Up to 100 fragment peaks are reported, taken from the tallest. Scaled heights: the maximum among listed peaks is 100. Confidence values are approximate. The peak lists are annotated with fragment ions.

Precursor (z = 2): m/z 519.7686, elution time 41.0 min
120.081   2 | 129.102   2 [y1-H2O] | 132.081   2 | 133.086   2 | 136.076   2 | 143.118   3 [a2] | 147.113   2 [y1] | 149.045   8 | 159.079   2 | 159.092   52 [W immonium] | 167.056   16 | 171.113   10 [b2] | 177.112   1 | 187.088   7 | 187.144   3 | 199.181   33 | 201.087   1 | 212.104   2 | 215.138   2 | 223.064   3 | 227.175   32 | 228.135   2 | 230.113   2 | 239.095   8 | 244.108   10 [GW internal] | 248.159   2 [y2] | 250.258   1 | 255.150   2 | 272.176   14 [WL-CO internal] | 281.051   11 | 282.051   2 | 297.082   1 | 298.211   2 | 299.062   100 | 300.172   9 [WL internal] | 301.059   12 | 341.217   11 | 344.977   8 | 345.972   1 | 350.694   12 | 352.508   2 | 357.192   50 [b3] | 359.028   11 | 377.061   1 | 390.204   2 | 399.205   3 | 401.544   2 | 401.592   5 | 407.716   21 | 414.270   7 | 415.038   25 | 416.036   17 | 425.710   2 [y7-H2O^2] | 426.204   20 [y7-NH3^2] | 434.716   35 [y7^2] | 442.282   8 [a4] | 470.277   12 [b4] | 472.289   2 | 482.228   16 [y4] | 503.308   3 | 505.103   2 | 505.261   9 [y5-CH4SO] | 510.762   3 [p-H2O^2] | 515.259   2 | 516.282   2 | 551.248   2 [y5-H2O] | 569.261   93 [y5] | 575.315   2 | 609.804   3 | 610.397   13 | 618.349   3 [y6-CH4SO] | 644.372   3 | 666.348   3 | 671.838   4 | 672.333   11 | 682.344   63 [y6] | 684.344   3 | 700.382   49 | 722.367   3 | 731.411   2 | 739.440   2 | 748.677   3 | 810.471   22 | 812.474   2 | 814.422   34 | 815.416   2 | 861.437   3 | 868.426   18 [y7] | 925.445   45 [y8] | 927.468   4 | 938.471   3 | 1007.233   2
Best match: LGWLSSM(+15.99)TK [very high]
Modifications: oxidation on M7 | Chemical formula: C46H75N11O14S | Calculated mass: 1037.5216 Da | Error: +1.0 ppm | Explained intensity: 46% | Bonds covered: 7 of 8 | From protein: Conserved oligomeric Golgi complex subunit 1 (COG1, Q8WTW3) | Location: 972-980 | Organism: Homo sapiens | Observed mass: 1037.523 Da

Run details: Sample origin: Homo sapiens. Proteins were subjected to digestion with trypsin. The method of fragmentation was HCD.